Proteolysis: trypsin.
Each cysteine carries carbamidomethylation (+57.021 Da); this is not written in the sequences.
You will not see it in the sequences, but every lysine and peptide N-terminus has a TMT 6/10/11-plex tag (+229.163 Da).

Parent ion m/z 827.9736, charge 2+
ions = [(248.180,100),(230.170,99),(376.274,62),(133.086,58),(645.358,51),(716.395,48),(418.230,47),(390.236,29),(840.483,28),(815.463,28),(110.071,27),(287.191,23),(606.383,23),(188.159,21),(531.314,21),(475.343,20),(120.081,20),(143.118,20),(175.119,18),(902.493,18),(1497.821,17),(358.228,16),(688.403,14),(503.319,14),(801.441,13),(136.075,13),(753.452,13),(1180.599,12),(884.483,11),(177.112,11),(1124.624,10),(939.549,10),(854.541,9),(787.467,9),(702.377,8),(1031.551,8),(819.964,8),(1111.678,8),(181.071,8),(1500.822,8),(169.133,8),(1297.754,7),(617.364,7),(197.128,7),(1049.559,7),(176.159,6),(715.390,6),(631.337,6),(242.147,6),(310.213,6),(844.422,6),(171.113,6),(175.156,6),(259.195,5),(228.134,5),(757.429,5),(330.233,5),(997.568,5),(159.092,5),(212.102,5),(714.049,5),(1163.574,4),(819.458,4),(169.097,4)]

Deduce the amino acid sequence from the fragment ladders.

The neutral mass of the precursor (m/z 827.9736, 2+) is 1653.933 Da.

y series, read from the C-terminus, beginning at water plus a proton (19.018):
y1 376.274: +357.256 = K(+229.16)
y2 475.343: +99.069 = V
y3 606.383: +131.040 = M
y4 753.452: +147.069 = F
y5 840.483: +87.031 = S
y6 939.549: +99.066 = V
y8 1124.624: +185.075 = possibly A + N, or G + Q
MH+ minus the last y ion: 530.32 = a gap that this step does not resolve

The b series goes from the N-terminus, and its starting value is a proton (1.007):
b1 287.191: +286.184 = G with the terminal +229.16
b2 418.230: +131.039 = M
b3 531.314: +113.084 = L/I
b4 645.358: +114.044 = N
b5 716.395: +71.037 = A
b6 815.463: +99.068 = V
b7 902.493: +87.030 = S
b8 1049.559: +147.066 = F
b9 1180.599: +131.040 = M
Subtract the last b ion from the whole peptide (MH+, less water): 456.33 = possibly K(+229.16) + V

The peptide assignment is GMINAVSFMVK, for which the calculated mass is 1653.935 Da. The masses do not tell L from I, so that choice is not read from the ladders.

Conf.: 0.99
Fragment assignments:
immonium F	120.081
internal AV-CO	143.118
internal AV	171.113
internal IN	228.134
intact tag	230.170
a(1)	259.195
b(1)	287.191
y(1)	376.274
a(2)	390.236
b(2)	418.230
y(2)	475.343
a(3)	503.319
b(3)	531.314
y(3)	606.383
a(4)	617.364
b(4)	645.358
a(5)	688.403
b(5)	716.395
y(4)	753.452
a(6)	787.467
b(6)	815.463
precursor-NH3^2	819.458
precursor-NH3^2 13C	819.964
y(5)	840.483
b(7)-H2O	884.483
b(7)	902.493
y(6)	939.549
b(8)-H2O	1031.551
b(8)	1049.559
y(8)	1124.624
b(9)-NH3	1163.574
b(9)	1180.599